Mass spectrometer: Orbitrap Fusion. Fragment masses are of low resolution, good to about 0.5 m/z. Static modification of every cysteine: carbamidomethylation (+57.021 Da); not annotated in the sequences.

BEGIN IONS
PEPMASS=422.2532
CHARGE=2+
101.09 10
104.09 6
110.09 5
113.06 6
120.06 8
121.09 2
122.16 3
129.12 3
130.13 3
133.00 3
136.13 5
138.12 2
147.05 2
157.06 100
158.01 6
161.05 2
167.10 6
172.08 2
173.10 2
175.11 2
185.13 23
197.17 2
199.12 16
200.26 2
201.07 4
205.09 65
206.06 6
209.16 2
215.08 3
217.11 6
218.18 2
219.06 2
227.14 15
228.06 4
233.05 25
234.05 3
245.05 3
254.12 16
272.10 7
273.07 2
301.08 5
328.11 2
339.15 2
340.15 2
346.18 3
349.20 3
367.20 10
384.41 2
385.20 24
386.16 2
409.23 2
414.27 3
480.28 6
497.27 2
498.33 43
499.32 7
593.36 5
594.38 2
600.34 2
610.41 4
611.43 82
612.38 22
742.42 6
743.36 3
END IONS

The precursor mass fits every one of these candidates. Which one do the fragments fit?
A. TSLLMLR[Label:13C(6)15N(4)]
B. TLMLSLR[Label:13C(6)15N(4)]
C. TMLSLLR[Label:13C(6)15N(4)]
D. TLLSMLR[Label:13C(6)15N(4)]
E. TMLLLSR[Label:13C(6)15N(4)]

Option E. Matched fragment ions of the b and y series: 4 for A, 6 for B, 6 for C, 4 for D and 8 for E.

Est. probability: 0.99
Labelled peaks: 104.09 = imm. M; 167.10 = y1-H2O; 185.13 = y1; 205.09 = a2; 215.08 = b2-H2O; 233.05 = b2; 254.12 = y2-H2O; 272.10 = y2; 328.11 = b3-H2O; 346.18 = b3; 367.20 = y3-H2O; 385.20 = y3; 386.16 = y3+i; 480.28 = y4-H2O; 498.33 = y4; 499.32 = y4+i; 593.36 = y5-H2O; 611.43 = y5; 612.38 = y5+i; 742.42 = y6; 743.36 = y6+i